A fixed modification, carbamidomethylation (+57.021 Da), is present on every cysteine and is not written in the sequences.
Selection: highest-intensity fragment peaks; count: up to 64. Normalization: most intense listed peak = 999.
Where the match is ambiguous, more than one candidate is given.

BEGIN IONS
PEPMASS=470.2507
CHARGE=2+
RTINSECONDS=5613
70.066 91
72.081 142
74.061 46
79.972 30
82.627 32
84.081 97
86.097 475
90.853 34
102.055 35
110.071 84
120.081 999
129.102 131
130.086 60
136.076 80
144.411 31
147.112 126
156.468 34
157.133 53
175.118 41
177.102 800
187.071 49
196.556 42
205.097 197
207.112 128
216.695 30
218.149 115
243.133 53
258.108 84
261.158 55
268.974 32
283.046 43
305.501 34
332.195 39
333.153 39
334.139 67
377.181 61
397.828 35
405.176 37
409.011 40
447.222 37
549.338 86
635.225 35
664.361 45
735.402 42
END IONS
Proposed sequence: GFADAFLAK, probability 99%
Modified residues: none; Theoretical neutral mass: 938.4862 Da; Mass error: +0.7 ppm; Explained intensity: 73%; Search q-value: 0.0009
Assignments: {"Imm-F": 120.081, "a2": 177.102, "Imm-L/I": 86.097, "b2": 205.097, "y1-18": 129.102, "y1": 147.112, "y2": 218.149, "Imm-K-17": 84.081, "y5": 549.338, "int(ADA)": 258.108, "int(FAD)": 334.139, "y1-17": 130.086, "int(FL)": 261.158, "int(AD)": 187.071, "y6": 664.361, "y7": 735.402, "int(AFL)": 332.195, "int(FADA)": 405.176, "int(DAFL)": 447.222}

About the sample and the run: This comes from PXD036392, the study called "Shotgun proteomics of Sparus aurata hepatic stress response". The sample under study is from Sparus aurata. Experimental condition: material: liver; trial: overcrowding; time: 54 days. Proteolysis was carried out with trypsin. Spectra were acquired on Q Exactive.